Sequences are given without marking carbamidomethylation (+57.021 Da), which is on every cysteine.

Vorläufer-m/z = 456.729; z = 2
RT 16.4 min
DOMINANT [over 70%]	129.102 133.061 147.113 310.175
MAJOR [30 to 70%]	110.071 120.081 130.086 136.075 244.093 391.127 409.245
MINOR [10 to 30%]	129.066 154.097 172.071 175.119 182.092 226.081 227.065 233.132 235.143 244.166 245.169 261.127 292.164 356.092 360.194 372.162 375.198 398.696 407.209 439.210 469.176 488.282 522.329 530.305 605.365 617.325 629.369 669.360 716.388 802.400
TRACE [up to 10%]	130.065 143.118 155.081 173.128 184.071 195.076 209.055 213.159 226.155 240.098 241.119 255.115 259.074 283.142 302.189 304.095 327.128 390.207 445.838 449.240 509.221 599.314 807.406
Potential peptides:
- DQM(+15.99)IVYK [high]
Modifications: oxidation on M3 | Chemical formula: C40H65N9O13S | Share of listed intensity explained: 48% | Backbone bonds with an ion: 5 of 6 | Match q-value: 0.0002 | Precursor neutral mass: 911.443 Da | Residues the ladder does not order: D1-Q2
Labelled peaks: 129.102 = y1-H2O, 130.086 = y1-NH3, 136.075 = imm. Y, 147.113 = y1, 226.081 = b2-H2O, 227.065 = b2-NH3, 244.093 = b2, 292.164 = y2-H2O, 310.175 = y2, 327.128 = b3-CH4SO, 360.194 = int. M(+15.99)IV, 391.127 = b3, 409.245 = y3, 522.329 = y4, 605.365 = y5-CH4SO, 669.360 = y5

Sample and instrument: The sample was digested using trypsin. Instrument = Q Exactive; fragmentation = HCD.